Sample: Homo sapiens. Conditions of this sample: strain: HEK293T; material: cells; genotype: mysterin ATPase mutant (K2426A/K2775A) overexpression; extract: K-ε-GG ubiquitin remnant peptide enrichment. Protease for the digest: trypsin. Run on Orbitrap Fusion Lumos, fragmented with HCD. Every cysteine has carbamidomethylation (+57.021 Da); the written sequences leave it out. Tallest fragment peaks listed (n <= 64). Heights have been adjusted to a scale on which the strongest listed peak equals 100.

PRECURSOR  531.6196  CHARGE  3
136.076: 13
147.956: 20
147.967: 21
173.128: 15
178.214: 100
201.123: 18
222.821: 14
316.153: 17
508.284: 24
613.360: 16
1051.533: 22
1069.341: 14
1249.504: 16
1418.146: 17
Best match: LSDLLDWK(+114.04)YLGR (very likely, 90%)
Mods: a diglycine remnant of ubiquitin on K8 | Elemental formula: C73H113N19O21 | Error: +0.7 ppm | Share of listed intensity explained: 33% | Cleavages seen: 4 of 11 | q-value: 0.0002 | Precursor neutral mass: 1591.837 Da
Fragment matches: [(136.076, "imm Y"), (173.128, "a2"), (201.123, "b2"), (316.153, "b3"), (508.284, "y4"), (1051.533, "y7")]